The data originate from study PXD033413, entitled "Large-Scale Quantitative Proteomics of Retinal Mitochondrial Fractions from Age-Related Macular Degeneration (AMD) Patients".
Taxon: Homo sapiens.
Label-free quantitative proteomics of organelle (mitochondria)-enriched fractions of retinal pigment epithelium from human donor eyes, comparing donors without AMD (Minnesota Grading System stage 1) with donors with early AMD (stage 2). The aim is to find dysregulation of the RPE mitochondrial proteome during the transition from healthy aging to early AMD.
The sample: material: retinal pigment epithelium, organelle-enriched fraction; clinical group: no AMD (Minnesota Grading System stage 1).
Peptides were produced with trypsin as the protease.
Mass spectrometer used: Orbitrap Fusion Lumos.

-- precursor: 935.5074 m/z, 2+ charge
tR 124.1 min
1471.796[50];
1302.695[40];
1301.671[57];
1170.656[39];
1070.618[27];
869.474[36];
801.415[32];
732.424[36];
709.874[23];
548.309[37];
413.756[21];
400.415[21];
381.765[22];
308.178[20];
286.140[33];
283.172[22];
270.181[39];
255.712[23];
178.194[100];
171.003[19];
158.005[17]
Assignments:
y5+ 548.309
y7+ 732.424
y8+ 869.474
y11+ 1170.656
y12+ 1301.671
y14+ 1471.796
b3+ 270.181
b8+ 801.415
VEG internal 286.140
Assignment: GIVEGLMTTVHAITATQK
Confidence: good
Could also be: none found
Chemical formula: C81H140N22O26S
Taxon: Homo sapiens
Neutral mass: 1869.000 Da
Stretches of unproven order: G1-V3, G5-L6, T9-V10, A12-I13, T14-K18